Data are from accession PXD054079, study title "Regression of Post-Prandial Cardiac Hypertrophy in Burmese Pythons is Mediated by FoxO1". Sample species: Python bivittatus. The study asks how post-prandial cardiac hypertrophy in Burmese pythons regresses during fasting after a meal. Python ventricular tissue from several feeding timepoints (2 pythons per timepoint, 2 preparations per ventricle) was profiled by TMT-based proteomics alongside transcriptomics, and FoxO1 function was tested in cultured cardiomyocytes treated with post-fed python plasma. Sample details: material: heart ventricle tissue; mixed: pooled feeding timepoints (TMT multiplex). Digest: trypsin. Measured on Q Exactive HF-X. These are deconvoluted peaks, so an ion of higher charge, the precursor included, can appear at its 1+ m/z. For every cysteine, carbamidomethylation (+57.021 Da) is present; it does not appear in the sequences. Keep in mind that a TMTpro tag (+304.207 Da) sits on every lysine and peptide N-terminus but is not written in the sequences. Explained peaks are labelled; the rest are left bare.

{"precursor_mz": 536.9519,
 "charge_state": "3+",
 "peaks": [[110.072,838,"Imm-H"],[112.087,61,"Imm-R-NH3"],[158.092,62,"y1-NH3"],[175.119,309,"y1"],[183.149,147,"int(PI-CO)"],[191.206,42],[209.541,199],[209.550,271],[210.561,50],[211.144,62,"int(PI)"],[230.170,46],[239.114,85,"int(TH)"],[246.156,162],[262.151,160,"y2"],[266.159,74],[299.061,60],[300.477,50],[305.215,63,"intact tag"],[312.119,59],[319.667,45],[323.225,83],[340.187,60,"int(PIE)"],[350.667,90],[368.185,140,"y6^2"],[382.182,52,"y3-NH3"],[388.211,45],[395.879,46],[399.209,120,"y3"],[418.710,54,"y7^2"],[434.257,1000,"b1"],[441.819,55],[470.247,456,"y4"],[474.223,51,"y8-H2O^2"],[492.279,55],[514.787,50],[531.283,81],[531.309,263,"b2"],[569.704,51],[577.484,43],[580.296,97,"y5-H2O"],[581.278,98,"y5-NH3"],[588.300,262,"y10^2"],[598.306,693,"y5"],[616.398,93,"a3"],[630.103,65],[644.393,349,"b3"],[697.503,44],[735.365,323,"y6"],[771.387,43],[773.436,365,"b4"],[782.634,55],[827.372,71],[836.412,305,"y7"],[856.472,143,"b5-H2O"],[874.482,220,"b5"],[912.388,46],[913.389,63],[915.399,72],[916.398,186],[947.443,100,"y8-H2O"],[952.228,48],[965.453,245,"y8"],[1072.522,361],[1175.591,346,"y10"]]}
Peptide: EPIETHQAHSR (0.99)
Mods: only the fixed ones
Elemental formula: C62[13C]7H110N20[15N]2O22
Precursor error: -0.1 ppm
Share of listed intensity explained: 74%
Bonds covered: 10 of 10
Neutral mass: 1607.834 Da